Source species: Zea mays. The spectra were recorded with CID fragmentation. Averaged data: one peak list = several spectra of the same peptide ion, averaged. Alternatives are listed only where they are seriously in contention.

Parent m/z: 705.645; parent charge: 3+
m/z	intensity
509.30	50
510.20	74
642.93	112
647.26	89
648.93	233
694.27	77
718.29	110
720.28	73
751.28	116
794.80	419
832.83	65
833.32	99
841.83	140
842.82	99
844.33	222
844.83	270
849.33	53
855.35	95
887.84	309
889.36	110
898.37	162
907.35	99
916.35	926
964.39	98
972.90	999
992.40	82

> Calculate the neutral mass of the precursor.
Subtract 1.00728 from the m/z and multiply the result by 3: 2113.913 Da.

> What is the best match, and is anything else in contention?
  AVLGSVSDYC(+57.02)AHHAHC(+57.02)TVM	99%

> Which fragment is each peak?
y17++ 972.90, y16++ 916.35, y13++ 794.80, y15++ 887.84, y14++ isotope 844.83, y17+++ 648.93, y14++ 844.33, y12++ 751.28, y6+ 718.29, y16-H2O++ 907.35, y7+ 855.35, y5+ 647.26, y8+ 992.40, y4+ 510.20, b6-H2O+ 509.30